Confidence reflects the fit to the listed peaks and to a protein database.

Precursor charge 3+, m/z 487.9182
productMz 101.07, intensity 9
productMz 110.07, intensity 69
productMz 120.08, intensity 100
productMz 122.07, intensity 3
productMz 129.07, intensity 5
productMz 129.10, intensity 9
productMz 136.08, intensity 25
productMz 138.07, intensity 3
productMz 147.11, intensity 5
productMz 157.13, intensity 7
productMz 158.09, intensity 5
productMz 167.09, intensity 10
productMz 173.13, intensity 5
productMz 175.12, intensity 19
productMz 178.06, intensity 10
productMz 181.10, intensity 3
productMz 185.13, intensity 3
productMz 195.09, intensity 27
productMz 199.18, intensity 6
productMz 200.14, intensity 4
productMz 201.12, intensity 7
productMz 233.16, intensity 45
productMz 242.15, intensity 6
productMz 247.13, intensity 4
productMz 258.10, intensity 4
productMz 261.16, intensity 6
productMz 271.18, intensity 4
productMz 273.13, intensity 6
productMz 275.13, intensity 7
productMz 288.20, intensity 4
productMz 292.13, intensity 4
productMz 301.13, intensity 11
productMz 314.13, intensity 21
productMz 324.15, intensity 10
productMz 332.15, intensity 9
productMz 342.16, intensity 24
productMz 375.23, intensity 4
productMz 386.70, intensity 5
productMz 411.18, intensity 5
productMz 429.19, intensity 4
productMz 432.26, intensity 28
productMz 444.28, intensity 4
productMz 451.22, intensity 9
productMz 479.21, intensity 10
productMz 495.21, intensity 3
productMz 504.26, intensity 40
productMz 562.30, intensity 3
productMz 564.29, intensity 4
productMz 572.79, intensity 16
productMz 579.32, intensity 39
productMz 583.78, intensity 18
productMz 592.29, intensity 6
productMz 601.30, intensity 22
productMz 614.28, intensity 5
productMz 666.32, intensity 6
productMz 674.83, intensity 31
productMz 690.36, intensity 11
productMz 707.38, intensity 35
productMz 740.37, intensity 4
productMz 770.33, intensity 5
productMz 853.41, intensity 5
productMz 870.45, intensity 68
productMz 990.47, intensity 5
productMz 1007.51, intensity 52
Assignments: 175.12 is y1 | 288.20 is y2 | 375.23 is y3 | 432.26 is y4 | 579.32 is y5 | 707.38 is y6 | 870.45 is y7 | 1007.51 is y8 | 504.26 is y8^2 | 572.79 is y9^2 | 601.30 is y10^2 | 674.83 is y11^2 | 261.16 is b2 | 592.29 is b5 | 158.09 is y1-NH3 | 271.18 is y2-NH3 | 562.30 is y5-NH3 | 690.36 is y6-NH3 | 853.41 is y7-NH3 | 666.32 is y11-NH3^2 | 233.16 is a2 | 167.09 is int. GH-CO | 173.13 is int. SI-CO | 195.09 is int. GH | 201.12 is int. SI | 247.13 is int. HH-CO | 273.13 is int. HY-CO | 275.13 is int. HH | 292.13 is int. YQ | 301.13 is int. HY | 332.15 is int. GHH | 342.16 is int. FGH | 429.19 is int. HYQ | 479.21 is int. FGHH | 495.21 is int. GHHY | 101.07 is immonium Q | 110.07 is immonium H | 120.08 is immonium F | 136.08 is immonium Y
Candidates, best first:
  LFGHHYQFGSIR: confident
PTMs: none
Precursor error: +1.0 ppm
Source protein: Ethanolamine ammonia-lyase large subunit (eutB, E6MIA1)
Position in protein: 7-18
Order not fixed by the main ion series: none

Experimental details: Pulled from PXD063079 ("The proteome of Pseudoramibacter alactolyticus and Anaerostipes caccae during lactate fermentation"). Organisms in this study: Anaerostipes caccae and Pseudoramibacter alactolyticus. Recorded for this sample: material: cells; time: mid-exponential phase. Enzyme used for proteolysis: trypsin. Instrument and fragmentation method: Q Exactive, HCD.